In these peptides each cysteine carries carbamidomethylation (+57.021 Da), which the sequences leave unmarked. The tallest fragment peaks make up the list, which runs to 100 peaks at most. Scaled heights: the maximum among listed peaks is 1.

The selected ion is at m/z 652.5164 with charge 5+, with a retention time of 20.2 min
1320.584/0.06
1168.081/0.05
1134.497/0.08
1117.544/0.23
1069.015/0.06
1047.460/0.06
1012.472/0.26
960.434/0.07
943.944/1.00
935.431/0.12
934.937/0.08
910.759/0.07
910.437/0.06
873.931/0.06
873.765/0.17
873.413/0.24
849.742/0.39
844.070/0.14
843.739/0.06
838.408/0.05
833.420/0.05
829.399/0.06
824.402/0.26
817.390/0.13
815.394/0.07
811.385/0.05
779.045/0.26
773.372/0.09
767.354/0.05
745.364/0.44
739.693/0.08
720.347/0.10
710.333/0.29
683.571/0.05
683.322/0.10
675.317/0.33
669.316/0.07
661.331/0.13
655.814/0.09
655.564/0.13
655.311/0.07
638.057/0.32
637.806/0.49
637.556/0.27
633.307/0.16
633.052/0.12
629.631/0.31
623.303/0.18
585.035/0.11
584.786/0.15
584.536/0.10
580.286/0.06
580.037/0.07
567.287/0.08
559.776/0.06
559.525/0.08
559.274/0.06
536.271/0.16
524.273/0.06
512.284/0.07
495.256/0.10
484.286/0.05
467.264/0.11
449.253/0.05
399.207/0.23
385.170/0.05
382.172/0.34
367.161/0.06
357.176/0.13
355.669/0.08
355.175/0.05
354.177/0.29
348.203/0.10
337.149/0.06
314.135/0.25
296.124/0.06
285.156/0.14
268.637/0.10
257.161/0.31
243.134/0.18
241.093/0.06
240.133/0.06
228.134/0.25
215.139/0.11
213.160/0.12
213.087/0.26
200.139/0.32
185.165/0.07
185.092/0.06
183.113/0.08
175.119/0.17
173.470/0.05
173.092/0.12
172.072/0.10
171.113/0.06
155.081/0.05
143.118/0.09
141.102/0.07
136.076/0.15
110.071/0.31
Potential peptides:
1) GGGLNLEAPDTPLHPTRPDSVSSSYSSHSHR [99%]
PTMs: none | Precursor mass error: +0.2 ppm | Explained intensity: 62% | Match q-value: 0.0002 | Protein: Protein transport protein Sec16A (Sec16a, E9QAT4) | Neutral mass: 3257.546 Da
Fragment ions:
m/z 175.119: y1
m/z 399.207: y3
m/z 536.271: y4
m/z 268.637: y4++
m/z 623.303: y5
m/z 710.333: y6
m/z 355.669: y6++
m/z 960.434: y8
m/z 1047.460: y9
m/z 1134.497: y10
m/z 1320.584: y12
m/z 943.944: y17++
m/z 629.631: y17+++
m/z 1012.472: y18++
m/z 675.317: y18+++
m/z 1069.015: y19++
m/z 1117.544: y20++
m/z 745.364: y20+++
m/z 1168.081: y21++
m/z 779.045: y21+++
m/z 817.390: y22+++
m/z 849.742: y23+++
m/z 172.072: b3
m/z 285.156: b4
m/z 512.284: b6
m/z 934.937: y17-H2O++
m/z 935.431: y17-NH3++
m/z 382.172: b5-NH3
m/z 495.256: b6-NH3
m/z 257.161: a4
m/z 484.286: a6
m/z 815.394: precursor++++
m/z 143.118: GL-CO internal
m/z 171.113: GL internal
m/z 185.092: PD-CO internal
m/z 200.139: LN-CO internal
m/z 213.087: PD internal
m/z 215.139: LE-CO internal
m/z 228.134: LN internal
m/z 243.134: LE internal
m/z 296.124: PDT-H2O internal
m/z 314.135: PDT internal
m/z 348.203: PLH internal
m/z 357.176: NLE internal
m/z 385.170: APDT internal
m/z 449.253: TPLH internal
m/z 524.273: PDTPL internal
m/z 567.287: PTRPD internal
m/z 661.331: PDTPLH internal
m/z 110.071: immonium H
m/z 136.076: immonium Y

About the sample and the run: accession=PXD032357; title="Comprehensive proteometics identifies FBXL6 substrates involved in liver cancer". The biological source of the sample is Mus musculus. Experimental condition: material: liver tissue; health: tumour-adjacent tissue. Protein cleavage by trypsin. Precursors were fragmented using HCD; instrument: Orbitrap Fusion.